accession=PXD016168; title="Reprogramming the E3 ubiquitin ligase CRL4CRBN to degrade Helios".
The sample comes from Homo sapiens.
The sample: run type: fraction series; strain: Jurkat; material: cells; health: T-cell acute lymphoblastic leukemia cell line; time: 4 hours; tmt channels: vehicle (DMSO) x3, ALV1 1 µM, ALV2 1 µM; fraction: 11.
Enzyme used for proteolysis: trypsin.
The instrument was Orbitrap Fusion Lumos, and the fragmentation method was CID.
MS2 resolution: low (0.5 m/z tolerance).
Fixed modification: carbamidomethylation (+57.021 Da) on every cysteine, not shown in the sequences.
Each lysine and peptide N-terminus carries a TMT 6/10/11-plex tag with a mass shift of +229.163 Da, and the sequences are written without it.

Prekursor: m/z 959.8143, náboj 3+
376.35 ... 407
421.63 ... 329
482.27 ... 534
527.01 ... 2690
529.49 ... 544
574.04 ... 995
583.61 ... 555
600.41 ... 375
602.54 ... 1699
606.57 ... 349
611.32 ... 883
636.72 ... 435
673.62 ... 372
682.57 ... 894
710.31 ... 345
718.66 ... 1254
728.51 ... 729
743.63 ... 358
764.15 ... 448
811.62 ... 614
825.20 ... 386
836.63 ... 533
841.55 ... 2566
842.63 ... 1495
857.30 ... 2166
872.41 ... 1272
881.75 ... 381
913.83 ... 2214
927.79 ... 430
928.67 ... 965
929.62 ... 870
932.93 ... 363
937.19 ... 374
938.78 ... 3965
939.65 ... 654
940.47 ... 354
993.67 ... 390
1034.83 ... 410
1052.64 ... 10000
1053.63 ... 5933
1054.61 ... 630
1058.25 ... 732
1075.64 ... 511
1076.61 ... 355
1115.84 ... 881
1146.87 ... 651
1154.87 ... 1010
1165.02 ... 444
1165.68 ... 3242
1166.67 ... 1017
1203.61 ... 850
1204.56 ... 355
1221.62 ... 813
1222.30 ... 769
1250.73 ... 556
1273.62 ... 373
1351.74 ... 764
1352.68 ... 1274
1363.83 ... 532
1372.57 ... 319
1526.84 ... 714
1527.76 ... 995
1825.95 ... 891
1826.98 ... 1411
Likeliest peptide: EIQQLSM[Oxidation]AGCYWLPGSTVEHVAR - 99%
Modified residues: oxidation on M7
Theoretical neutral mass: 2876.4152 Da
Error: +2.0 ppm
Intensity explained: 62%
From protein: F-box/LRR-repeat protein 18 (FBXL18, Q96ME1)
Protein's organism: Homo sapiens
Neutral mass: 2876.421 Da
Order not shown by the fragments: E1-Q3, M7-A8, P14-S16, T17-V18, H20-R23
Peak labels:
- y4+, 482.27
- y10++, 527.01
- b8++, 574.04
- y11++, 583.61
- b3+, 600.41
- b9++, 602.54
- y5+, 611.32
- b10++, 682.57
- b4+, 728.51
- b11++, 764.15
- y7+, 811.62
- b5+, 841.55
- b5+ 13C, 842.63
- b12++, 857.30
- b13++, 913.83
- b6+, 928.67
- y10+, 1052.64
- y10+ 13C, 1053.63
- y11+, 1165.68
- y11+ 13C, 1166.67
- b9+ or y21++, 1203.61
- y12+, 1351.74
- b10+, 1363.83
- b11+, 1526.84
- b13+, 1825.95